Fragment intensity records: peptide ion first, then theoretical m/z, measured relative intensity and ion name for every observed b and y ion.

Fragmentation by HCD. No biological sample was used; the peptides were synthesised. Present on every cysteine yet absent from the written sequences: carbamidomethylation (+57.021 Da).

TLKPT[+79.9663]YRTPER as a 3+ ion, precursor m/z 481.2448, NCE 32
175.119 53 y1
215.139 21 b2
329.685 6 y5^2
401.214 12 y3
411.217 100 y6^2
502.262 57 y4
550.250 20 y8^2
614.298 50 y9^2
670.840 5 y10^2
821.426 5 y6

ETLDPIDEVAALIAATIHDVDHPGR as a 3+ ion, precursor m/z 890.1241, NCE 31
175.119 17 y1
231.098 21 b2
232.140 3 y2
329.193 41 y3
459.209 12 b4
466.252 100 y4
466.720 6 y8^2
556.261 5 b5
581.279 12 y5
609.305 7 y11^2
644.823 10 y12^2
680.347 17 y6
701.365 14 y13^2
757.907 9 y14^2
793.426 18 y15^2
795.374 17 y7
828.944 38 y16^2
878.479 17 y17^2
932.433 41 y8
943.000 12 y18^2
1000.513 38 y19^2
1045.517 15 y9
1057.055 10 y20^2
1105.582 56 y21^2
1146.565 25 y10
1163.095 14 y22^2
1217.602 27 y11
1219.637 11 y23^2
1288.639 50 y12
1401.723 31 y13
1514.807 14 y14
1585.844 12 y15
1656.882 6 y16

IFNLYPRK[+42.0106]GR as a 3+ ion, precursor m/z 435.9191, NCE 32
175.119 2 y1
261.160 3 b2
328.204 6 y5^2
375.203 4 b3
402.246 1 y3
409.735 7 y6^2
466.277 12 y7^2
523.299 91 y8^2
596.833 100 y9^2
655.400 3 y5
818.463 1 y6

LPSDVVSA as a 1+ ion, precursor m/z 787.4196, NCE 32
177.087 4 y2
211.144 20 b2
276.155 3 y3
298.176 8 b3
413.203 100 b4
512.271 99 b5
611.340 41 b6
674.336 37 y7
698.372 7 b7

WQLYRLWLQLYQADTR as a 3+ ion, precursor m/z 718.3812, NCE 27
175.119 3 y1
276.167 24 y2
295.648 1 y5^2
315.145 31 b2
377.180 8 y6^2
391.194 4 y3
428.229 8 b3
433.722 2 y7^2
462.231 16 y4
497.751 4 y8^2
523.782 7 b7^2
580.324 11 b8^2
590.289 32 y5
591.293 7 b4
644.353 29 b9^2
700.896 11 b10^2
747.394 2 b5
753.353 52 y6
781.926 6 y12^2
782.427 6 b11^2
846.456 3 b12^2
860.478 7 b6
863.457 27 y13^2
866.437 32 y7
919.999 100 y14^2
984.029 23 y15^2
994.495 17 y8
1046.557 6 b7
1107.579 7 y9
1159.641 10 b8
1287.700 6 b9
1400.784 4 b10
1563.847 1 b11

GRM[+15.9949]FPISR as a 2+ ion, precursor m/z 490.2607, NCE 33
175.119 100 y1
214.130 24 b2
236.648 6 y4^2
262.151 12 y2
303.147 11 b5^2
310.182 3 y5^2
361.165 3 b3
375.235 8 y3
472.288 86 y4
508.234 12 b4
619.356 41 y5
718.370 11 b6
766.392 14 y6
805.403 6 b7

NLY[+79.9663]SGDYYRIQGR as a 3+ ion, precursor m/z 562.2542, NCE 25
228.134 10 b2
396.727 2 y6^2
471.164 2 b3
473.283 1 y4
478.259 11 y7^2
535.773 2 y8^2
564.283 13 y9^2
607.799 38 y10^2
729.314 100 y11^2
785.856 6 y12^2

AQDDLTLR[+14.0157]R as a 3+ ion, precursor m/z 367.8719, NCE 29
175.119 26 y1
200.103 12 b2
229.664 3 y3^2
280.187 13 y4^2
336.729 81 y5^2
394.243 57 y6^2
451.756 100 y7^2
458.320 3 y3
515.786 21 y8^2
559.367 4 y4

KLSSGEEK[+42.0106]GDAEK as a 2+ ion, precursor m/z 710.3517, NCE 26
147.113 20 y1
242.186 22 b2
276.155 8 y2
329.218 7 b3
347.193 35 y3
416.250 5 b4
462.219 2 y4
519.241 18 y5
537.259 3 b10^2
589.762 2 y11^2
602.314 9 b6
637.299 3 b12^2
646.304 7 y12^2
689.346 15 y6
731.357 9 b7
818.389 13 y7
901.463 13 b8
947.432 5 y8
958.484 2 b9
1004.453 18 y9
1073.511 34 b10
1091.485 22 y10
1144.548 11 b11
1178.517 100 y11
1273.591 29 b12
1291.601 46 y12

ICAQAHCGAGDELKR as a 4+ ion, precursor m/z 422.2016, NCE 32
175.119 89 y1
208.653 24 y3^2
273.174 13 y4^2
274.122 21 b2
303.214 43 y2
330.687 19 y5^2
359.198 28 y6^2
381.517 17 y10^3
394.717 17 y7^2
405.196 12 y11^3
416.298 45 y3
423.227 16 y8^2
471.561 21 y13^3
503.243 45 y9^2
524.905 14 y14^3
545.341 62 y4
571.772 100 y10^2
607.291 61 y11^2
660.367 26 y5
671.320 21 y12^2
706.839 34 y13^2
717.389 92 y6
788.426 31 y7
845.448 83 y8
969.403 5 b9
1005.478 90 y9
1142.537 11 y10

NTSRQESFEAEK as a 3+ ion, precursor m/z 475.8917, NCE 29
147.113 32 y1
216.098 14 b2
276.155 13 y2
312.155 6 y5^2
347.193 33 y3
459.231 4 b4
476.235 51 y4
484.222 5 y8^2
562.273 10 y9^2
587.290 17 b5
605.789 100 y10^2
623.304 30 y5
640.281 6 b11^2
656.312 62 y11^2
710.336 26 y6
803.364 3 b7
839.378 3 y7
967.437 3 y8

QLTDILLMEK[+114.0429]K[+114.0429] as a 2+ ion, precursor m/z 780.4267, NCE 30
242.150 43 b2
261.156 36 y1
458.225 30 b4
503.294 72 y2
632.336 32 y3
763.377 100 y4
876.461 67 y5
989.545 91 y6
1217.656 21 y8
1318.703 45 y9

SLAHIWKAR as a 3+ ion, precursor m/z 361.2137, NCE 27
175.119 12 y1
201.123 14 b2
246.156 13 y2
280.669 2 y4^2
337.211 4 y5^2
374.251 20 y3
405.740 55 y6^2
409.219 4 b4
441.259 100 y7^2
497.801 17 y8^2
522.303 2 b5
560.330 73 y4
673.414 85 y5
810.473 2 y6

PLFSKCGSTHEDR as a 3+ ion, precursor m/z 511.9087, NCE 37
175.119 43 y1
211.144 37 b2
278.627 11 y4^2
290.146 25 y2
329.151 5 y5^2
358.213 6 b3
401.178 5 y7^2
419.188 23 y3
481.193 17 y8^2
545.241 30 y9^2
556.247 28 y4
588.757 41 y10^2
657.295 16 y5
662.291 35 y11^2
718.833 10 y12^2
744.327 14 y6
801.349 73 y7
961.379 100 y8
1089.474 12 y9
1176.506 13 y10